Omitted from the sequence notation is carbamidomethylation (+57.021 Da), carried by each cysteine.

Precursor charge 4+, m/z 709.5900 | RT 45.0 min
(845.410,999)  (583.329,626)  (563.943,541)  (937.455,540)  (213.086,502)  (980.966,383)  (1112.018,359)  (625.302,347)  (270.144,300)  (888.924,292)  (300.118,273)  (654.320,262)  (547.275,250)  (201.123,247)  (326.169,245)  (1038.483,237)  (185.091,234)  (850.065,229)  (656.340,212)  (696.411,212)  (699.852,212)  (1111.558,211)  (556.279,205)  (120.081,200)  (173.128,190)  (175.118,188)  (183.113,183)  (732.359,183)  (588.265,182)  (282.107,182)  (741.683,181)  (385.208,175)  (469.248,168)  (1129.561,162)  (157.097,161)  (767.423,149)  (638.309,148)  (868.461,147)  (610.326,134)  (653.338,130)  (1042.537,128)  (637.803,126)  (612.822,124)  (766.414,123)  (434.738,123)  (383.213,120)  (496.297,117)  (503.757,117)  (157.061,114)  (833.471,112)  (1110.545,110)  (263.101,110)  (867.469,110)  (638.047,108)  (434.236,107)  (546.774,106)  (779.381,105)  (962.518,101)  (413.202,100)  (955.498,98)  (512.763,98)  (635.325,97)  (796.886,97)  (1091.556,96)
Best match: LSSPDIFDSPSPEEDKEEHISLAHR, probability 0.99
Elemental formula: C122H187N33O45
Calculated monoisotopic mass: 2834.3359 Da
Intensity explained: 74%
Bonds covered: 21 of 24
Protein match: SH3 domain-containing kinase-binding protein 1 (SH3KBP1, Q96B97)
Position in protein: 501-525
Observed mass: 2834.331 Da
Order taken from the database: L1-S2, E14-D15, A23-H24
Peak assignments:
120.08: imm F
157.10: int(SP-CO)
173.13: a2+
175.12: y1+
183.11: b2-H2O+
185.09: int(SP)
201.12: b2+
213.09: int(PD)
263.10: int(FD)
270.14: b3-H2O+
282.11: int(SPD-H2O)
300.12: int(SPD)
326.17: int(PDI)
383.21: y3+
385.21: b4+
413.20: int(SPDI)
496.30: y4+
563.94: y14+++
583.33: y5+
588.27: int(PDIFD)
610.33: y10++
625.30: y16+++
637.80: y22++++
654.32: y17+++
696.41: y6+
732.36: y12++
741.68: y19+++
779.38: y20+++
796.89: y13++
833.47: y7+
845.41: y14++
850.07: y22+++
888.92: y15++
937.46: y16++
962.52: y8+
980.97: y17++
1038.48: y18++
1091.56: y9+
1112.02: y19++

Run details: The material is from Homo sapiens. Fragmentation was carried out by HCD.